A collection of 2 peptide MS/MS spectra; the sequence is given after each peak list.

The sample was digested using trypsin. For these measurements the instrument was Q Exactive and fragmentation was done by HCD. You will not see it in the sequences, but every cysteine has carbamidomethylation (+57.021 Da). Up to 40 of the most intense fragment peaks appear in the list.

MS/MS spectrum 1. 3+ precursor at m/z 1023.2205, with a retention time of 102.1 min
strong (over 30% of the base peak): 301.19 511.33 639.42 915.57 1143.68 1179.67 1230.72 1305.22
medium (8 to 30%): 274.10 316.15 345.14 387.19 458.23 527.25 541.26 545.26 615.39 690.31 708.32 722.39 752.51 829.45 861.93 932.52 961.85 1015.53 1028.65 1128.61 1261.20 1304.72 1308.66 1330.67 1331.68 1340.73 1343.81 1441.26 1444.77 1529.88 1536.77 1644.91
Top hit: ALSDASYPFIKDIDWLSDIYLKPLPGK as its M+2 isotope
Confidence: near certain, 99%
Elemental formula: C146H221N31O41 | Theoretical neutral mass: 3064.6161 Da | Precursor neutral mass: 3066.640 Da (M+2 peak)
Peak assignments: 301.19 y3, 511.33 y5, 639.42 y6, 752.51 y7, 915.57 y8, 1028.65 y9, 1143.68 y10, 1230.72 y11, 1343.81 y12, 1529.88 y13, 1644.91 y14, 1179.67 y20 2+, 1261.20 y21 2+, 1304.72 y22 2+, 1441.26 y25 2+, 387.19 b4, 458.23 b5, 545.26 b6, 708.32 b7, 1308.66 b12, 1536.77 b14, 861.93 b15 2+, 527.25 b6-H2O, 690.31 b7-H2O, 274.10 internal SDA, 316.15 internal LSD, 1305.22 y22 2+ isotope

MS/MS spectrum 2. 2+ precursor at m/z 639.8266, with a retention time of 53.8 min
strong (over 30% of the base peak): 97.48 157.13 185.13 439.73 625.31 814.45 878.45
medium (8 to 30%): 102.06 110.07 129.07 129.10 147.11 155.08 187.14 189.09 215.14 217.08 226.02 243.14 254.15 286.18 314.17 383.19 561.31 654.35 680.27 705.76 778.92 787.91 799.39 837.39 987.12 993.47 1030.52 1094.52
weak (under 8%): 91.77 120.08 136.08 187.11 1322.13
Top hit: AITDPGVPAYM(ox)K
Confidence: very likely, 85%
Next best: another sequence or form [long shot, 15%]
Elemental formula: C57H91N13O18S | Theoretical neutral mass: 1277.6326 Da | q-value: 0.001 | Precursor neutral mass: 1277.639 Da | Peptide ends: one end was not made by the enzyme
Peak assignments: 147.11 y1, 625.31 y5, 878.45 y8, 439.73 y8 2+, 993.47 y9, 1094.52 y10, 185.13 b2, 286.18 b3, 654.35 b7, 129.10 y1-H2O, 561.31 y5-CH4SO, 814.45 y8-CH4SO, 1030.52 y10-CH4SO, 383.19 b4-H2O, 157.13 a2, 155.08 internal PG, 187.14 internal IT-CO, 189.09 internal TD-CO, 215.14 internal IT, 217.08 internal TD, 254.15 internal PGV, 136.08 Y immonium